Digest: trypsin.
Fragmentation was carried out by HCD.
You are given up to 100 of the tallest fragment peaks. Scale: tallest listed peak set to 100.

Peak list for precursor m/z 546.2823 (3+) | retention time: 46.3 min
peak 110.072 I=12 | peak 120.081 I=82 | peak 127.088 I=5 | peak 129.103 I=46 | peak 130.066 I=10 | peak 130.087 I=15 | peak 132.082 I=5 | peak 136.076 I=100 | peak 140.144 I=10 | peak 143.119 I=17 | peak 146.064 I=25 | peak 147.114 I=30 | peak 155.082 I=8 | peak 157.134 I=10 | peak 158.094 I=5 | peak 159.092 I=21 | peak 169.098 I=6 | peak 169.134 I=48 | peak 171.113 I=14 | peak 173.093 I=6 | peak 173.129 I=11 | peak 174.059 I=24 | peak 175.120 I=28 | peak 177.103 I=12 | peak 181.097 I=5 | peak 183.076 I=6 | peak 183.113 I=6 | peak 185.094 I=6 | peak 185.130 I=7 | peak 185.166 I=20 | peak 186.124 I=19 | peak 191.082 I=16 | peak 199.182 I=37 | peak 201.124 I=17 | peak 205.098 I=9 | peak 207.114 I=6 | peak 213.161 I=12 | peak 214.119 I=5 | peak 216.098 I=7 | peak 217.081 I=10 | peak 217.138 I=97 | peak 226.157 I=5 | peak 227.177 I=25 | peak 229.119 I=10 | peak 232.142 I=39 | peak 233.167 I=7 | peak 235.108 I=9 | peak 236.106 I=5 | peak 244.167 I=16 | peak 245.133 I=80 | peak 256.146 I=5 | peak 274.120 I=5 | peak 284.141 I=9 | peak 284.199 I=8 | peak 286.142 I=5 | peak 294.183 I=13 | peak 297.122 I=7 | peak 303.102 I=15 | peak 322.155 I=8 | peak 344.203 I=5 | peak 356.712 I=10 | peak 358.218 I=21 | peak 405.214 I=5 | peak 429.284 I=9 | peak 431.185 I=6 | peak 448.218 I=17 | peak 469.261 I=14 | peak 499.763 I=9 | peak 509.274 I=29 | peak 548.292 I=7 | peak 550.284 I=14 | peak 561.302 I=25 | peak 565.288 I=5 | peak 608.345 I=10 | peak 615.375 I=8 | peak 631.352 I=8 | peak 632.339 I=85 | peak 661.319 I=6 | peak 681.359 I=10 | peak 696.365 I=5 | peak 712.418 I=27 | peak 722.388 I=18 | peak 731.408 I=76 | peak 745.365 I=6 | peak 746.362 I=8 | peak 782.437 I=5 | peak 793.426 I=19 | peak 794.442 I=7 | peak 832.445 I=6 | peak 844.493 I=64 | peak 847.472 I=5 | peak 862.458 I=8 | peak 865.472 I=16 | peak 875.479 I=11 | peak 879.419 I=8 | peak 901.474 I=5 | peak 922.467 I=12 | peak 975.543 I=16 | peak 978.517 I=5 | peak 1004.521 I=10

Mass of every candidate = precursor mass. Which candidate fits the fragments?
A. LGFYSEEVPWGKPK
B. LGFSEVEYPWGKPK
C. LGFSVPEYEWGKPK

B fits best. b and y ions matched to peaks: 6 for A, 9 for B and 5 for C.

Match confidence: almost certain
Marked peaks:
120.081,imm. F
129.103,y1-H2O+
130.087,y1-NH3+
136.076,imm. Y
143.119,a2+
147.114,y1+
159.092,imm. W
171.113,b2+
226.157,y2-H2O+
244.167,y2+
356.712,y6++
405.214,b4+
429.284,y4+
712.418,y6+
875.479,y7+
1004.521,y8+